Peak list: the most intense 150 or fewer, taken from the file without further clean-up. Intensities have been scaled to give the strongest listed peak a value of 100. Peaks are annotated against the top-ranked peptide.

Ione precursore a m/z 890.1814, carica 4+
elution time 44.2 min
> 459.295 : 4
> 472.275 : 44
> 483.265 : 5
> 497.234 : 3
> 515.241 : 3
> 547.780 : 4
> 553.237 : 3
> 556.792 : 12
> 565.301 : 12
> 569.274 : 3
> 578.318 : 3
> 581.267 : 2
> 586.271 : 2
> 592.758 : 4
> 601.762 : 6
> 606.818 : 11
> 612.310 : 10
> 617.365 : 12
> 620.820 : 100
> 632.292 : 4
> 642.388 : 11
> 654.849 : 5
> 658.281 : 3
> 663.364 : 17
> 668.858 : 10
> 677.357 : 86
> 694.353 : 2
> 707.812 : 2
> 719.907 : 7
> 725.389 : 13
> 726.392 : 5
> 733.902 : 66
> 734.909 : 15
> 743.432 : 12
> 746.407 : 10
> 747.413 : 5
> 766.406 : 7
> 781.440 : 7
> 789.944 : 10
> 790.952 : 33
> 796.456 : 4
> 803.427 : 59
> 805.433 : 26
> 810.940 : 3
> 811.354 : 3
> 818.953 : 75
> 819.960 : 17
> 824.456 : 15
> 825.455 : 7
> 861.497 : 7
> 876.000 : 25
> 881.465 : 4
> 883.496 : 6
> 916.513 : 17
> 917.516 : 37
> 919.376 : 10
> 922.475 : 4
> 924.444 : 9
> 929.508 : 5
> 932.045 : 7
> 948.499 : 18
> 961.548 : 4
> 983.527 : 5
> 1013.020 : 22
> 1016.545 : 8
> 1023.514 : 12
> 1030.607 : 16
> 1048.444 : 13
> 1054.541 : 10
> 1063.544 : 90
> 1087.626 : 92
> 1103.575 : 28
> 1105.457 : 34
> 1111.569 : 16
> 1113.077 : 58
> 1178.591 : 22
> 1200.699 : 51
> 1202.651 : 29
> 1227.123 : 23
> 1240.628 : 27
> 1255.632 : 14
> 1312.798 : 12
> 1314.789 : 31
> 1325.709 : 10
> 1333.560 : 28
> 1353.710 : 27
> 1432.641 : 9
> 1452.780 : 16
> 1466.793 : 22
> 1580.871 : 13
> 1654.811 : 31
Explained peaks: 472.28 is y4; 553.24 is b11^2; 592.76 is b12-H2O^2; 601.76 is b12^2; 632.29 is b6; 642.39 is y6; 658.28 is b13-H2O^2; 707.81 is b14-H2O^2; 743.43 is y7; 929.51 is y8; 948.50 is y17^2; 1013.02 is y18^2; 1016.55 is y9; 1048.44 is b10; 1054.54 is y19-H2O^2; 1063.54 is y19^2; 1103.58 is y10; 1105.46 is b11; 1113.08 is y20^2; 1178.59 is y21^2; 1202.65 is y11; 1227.12 is y22^2; 1255.63 is y23^2; 1333.56 is b13; 1432.64 is b14; 1452.78 is y13
Top hit: SKAESETGEEGPMVTESDIQHIVSSWTGIPVEK
Match confidence: 0.99
Runners-up: none
Mods: none; Intensity explained: 30%; Bonds covered: 16 of 32; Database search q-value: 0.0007; Precursor neutral mass: 3556.696 Da

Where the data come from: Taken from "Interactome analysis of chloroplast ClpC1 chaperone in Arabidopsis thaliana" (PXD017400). Organism(s): Arabidopsis thaliana. Strep-Tactin XT affinity purification, SDS-PAGE, 6 gel slices per lane, in-gel trypsin digestion, nanoLC C18 100 min gradient, Q Exactive data-dependent MS/MS. Experimental condition: material: rosette leaf, StrepTactin affinity eluate. The protease used was trypsin. Run on Q Exactive.